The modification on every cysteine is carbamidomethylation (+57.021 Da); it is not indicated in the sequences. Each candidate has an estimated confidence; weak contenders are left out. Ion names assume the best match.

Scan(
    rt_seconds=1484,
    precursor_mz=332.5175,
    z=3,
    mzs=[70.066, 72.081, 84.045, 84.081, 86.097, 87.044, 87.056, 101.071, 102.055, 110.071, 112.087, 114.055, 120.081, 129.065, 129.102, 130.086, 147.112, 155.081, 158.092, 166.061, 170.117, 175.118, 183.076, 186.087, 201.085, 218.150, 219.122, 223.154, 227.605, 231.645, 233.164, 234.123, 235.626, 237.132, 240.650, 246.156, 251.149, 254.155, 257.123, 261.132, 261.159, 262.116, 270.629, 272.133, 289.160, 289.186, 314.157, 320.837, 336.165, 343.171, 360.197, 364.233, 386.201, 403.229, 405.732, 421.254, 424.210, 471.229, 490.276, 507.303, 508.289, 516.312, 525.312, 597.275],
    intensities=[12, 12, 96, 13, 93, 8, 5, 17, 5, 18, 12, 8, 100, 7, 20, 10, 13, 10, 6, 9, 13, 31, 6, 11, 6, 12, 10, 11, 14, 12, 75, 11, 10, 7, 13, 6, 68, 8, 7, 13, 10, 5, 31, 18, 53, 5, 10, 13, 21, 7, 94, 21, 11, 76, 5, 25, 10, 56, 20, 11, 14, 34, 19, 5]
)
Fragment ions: 175.118 is y1; 289.160 is y2; 360.197 is y3; 251.149 is b2; 364.233 is b3; 421.254 is b4; 508.289 is b5; 158.092 is y1-NH3; 272.133 is y2-NH3; 343.171 is y3-NH3; 471.229 is y4-NH3; 490.276 is b5-H2O; 223.154 is a2; 386.201 is int. LGSQ; 84.045 is Q-NH3 immonium; 86.097 is L/I immonium; 87.056 is N immonium; 101.071 is Q immonium; 110.071 is H immonium; 112.087 is R-NH3 immonium
Candidates, best first: {"LHLGSQANR": "secure"}
PTMs: none
Molecular formula: C41H70N16O13
Calculated monoisotopic mass: 994.5308 Da
Error: -0.2 ppm
Intensity explained: 49%
From protein: Glucose-6-phosphate 1-dehydrogenase (G6PD, P11413)
Species: Homo sapiens
Precursor neutral mass: 994.531 Da

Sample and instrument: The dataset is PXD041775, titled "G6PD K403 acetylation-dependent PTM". The specimen is from Homo sapiens. Recorded for this sample: strain: HEK293T; material: immunoprecipitated Flag-tagged G6PD (gel band); extract: anti-Flag immunoprecipitation, in-gel tryptic digest. Digestion protease: trypsin. Acquired on Q Exactive with HCD.